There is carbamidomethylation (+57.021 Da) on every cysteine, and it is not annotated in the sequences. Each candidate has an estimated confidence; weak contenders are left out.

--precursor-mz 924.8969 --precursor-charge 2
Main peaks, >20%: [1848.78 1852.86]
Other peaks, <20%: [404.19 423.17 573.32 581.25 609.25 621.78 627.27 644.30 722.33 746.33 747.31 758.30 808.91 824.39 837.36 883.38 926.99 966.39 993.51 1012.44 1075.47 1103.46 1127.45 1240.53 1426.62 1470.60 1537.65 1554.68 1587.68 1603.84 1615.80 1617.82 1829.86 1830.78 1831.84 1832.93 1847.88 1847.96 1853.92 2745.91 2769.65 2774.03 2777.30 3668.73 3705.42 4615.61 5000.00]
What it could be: {"YMQWLDEHPNMNDR": "confident"}
Mods: none
Chemical formula: C79H113N23O25S2
Calculated monoisotopic mass: 1847.7719 Da
Error: +4.0 ppm
Cleavages seen: 8 of 13
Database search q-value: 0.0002
From protein: Conserved oligomeric Golgi complex subunit 5 (EDS130_LOCUS1454, A0A813RRK1)
Residues: 741-754
Residues whose order the peaks leave open: Y1-M2, P9-M11, N12-R14
Peak annotations:
m/z 404.19: y3
m/z 746.33: y6
m/z 883.38: y7
m/z 1012.44: y8
m/z 1127.45: y9
m/z 1240.53: y10
m/z 1426.62: y11
m/z 1554.68: y12
m/z 423.17: b3
m/z 609.25: b4
m/z 722.33: b5
m/z 837.36: b6
m/z 966.39: b7
m/z 1103.46: b8
m/z 1537.65: y12-NH3
m/z 581.25: a4
m/z 1075.47: a8
m/z 1848.78: parent

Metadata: The biological material was derived from Adineta vaga. Conditions of this sample: material: whole animal soluble protein extract. Enzyme used for proteolysis: trypsin. Instrument | timsTOF Pro.